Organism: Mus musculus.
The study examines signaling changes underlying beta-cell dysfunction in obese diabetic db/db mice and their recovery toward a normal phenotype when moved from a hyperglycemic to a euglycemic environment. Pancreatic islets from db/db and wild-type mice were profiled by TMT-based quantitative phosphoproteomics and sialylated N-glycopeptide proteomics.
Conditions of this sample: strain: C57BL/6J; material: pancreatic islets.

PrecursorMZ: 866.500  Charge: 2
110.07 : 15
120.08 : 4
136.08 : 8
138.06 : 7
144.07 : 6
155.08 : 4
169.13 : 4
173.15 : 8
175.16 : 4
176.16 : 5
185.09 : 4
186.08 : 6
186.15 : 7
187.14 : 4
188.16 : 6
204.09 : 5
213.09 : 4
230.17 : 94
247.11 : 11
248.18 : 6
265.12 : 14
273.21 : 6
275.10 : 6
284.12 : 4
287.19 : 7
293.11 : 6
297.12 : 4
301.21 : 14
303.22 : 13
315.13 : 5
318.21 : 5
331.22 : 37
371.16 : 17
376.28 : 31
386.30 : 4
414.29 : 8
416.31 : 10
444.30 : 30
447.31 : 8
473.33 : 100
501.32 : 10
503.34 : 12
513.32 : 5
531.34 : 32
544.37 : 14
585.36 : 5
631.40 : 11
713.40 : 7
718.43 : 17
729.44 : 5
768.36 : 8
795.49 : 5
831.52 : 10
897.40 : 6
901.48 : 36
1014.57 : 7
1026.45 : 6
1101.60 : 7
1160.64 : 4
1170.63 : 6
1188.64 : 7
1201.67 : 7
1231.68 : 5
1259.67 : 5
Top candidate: (tmt)-ALSPN(deam)STISSAPK(tmt) (99%)
Elemental formula: C70[13C]8H132N16[15N]2O25
Calculated mass: 1730.9820 Da
Intensity explained: 52%
Cleavages seen: 10 of 12
Taxon: Mus musculus
Precursor neutral mass: 1730.985 Da
Peak identities:
m/z 230.17: intact tag
m/z 273.21: a1
m/z 301.21: b1
m/z 376.28: y1
m/z 386.30: a2
m/z 414.29: b2
m/z 473.33: y2
m/z 501.32: b3
m/z 544.37: y3
m/z 631.40: y4
m/z 713.40: b5
m/z 718.43: y5
m/z 831.52: y6
m/z 901.48: b7
m/z 1014.57: b8
m/z 1101.60: b9
m/z 1160.64: a10
m/z 1170.63: b10-H2O
m/z 1188.64: b10
m/z 1231.68: y10
m/z 1259.67: b11